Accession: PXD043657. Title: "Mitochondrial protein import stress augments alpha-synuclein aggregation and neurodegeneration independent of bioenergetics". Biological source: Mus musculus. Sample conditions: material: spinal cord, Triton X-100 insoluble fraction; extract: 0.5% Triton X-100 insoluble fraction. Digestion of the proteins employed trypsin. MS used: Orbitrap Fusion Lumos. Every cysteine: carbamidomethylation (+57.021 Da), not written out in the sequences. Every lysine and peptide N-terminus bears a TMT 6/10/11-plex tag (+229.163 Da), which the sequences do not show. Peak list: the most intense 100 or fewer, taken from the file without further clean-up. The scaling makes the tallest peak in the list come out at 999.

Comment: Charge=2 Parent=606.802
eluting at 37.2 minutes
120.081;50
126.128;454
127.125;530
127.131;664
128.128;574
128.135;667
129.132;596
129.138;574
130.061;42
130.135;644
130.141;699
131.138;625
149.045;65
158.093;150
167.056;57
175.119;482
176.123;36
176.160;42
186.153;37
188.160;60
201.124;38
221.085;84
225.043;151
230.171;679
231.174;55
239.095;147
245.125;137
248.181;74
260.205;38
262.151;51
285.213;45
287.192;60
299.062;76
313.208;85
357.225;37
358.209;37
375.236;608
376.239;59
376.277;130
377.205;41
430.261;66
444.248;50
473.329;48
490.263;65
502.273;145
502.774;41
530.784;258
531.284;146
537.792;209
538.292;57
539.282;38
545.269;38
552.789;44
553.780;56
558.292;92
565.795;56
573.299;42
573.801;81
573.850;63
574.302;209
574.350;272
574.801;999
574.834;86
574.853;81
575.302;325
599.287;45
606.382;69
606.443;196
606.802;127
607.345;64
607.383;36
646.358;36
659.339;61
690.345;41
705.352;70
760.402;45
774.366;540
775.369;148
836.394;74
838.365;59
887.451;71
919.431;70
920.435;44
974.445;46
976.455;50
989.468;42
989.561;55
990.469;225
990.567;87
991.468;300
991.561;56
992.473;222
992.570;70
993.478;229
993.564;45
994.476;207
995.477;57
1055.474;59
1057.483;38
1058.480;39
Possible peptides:
- M[Oxidation]MNTDLSR | 0.99
Formula: C45[13C]4H86N13[15N]O17S2
Calculated monoisotopic mass: 1211.5841 Da
Intensity explained: 66%
Bonds covered: 6 of 7
Protein match: Large ribosomal subunit protein uL4 (Rpl4, Q9D8E6)
Residues: 284-291
Measured neutral mass: 1211.589 Da
Order not shown by the fragments: N3-T4
Identified fragments: 126.13 = reporter ion | 127.13 = reporter ion | 127.13 = reporter ion | 128.13 = reporter ion | 128.14 = reporter ion | 129.13 = reporter ion | 129.14 = reporter ion | 130.14 = reporter ion | 130.14 = reporter ion | 131.14 = reporter ion | 158.09 = y(1)-NH3 | 175.12 = y(1) | 176.12 = y(1) 13C | 230.17 = whole tag | 231.17 = whole tag 13C | 245.13 = y(2)-NH3 | 262.15 = y(2) | 357.23 = y(3)-H2O | 358.21 = y(3)-NH3 | 375.24 = y(3) | 376.24 = y(3) 13C | 377.21 = b(1) | 444.25 = b(2)-CH4SO | 490.26 = y(4) | 558.29 = b(3)-CH4SO | 573.30 = y(5)-H2O | 574.80 = precursor-CH4SO++ | 575.30 = precursor-CH4SO++ 13C | 606.80 = precursor++ | 659.34 = b(4)-CH4SO | 705.35 = y(6) | 774.37 = b(5)-CH4SO | 775.37 = b(5)-CH4SO 13C | 836.39 = y(7) | 838.37 = b(5) | 887.45 = b(6)-CH4SO